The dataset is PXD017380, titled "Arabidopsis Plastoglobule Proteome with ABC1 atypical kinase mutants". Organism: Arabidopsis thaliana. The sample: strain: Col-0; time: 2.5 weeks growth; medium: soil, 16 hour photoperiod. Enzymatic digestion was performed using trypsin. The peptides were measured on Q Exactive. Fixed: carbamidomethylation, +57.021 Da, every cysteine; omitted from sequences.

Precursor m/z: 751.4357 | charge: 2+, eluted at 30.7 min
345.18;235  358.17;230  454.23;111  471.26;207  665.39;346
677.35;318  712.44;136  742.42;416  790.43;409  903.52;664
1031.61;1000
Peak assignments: y3-H2O at 345.18 | b5-NH3 at 454.23 | b5 at 471.26 | y12^2 at 665.39 | y6 at 677.35 | b7 at 712.44 | y7 at 790.43 | y8 at 903.52 | y9 at 1031.61
Likeliest peptide: ATANIKLLNSIESK (prob. 0.90)
Modified residues: none
Theoretical neutral mass: 1500.8512 Da
Error: +3.8 ppm
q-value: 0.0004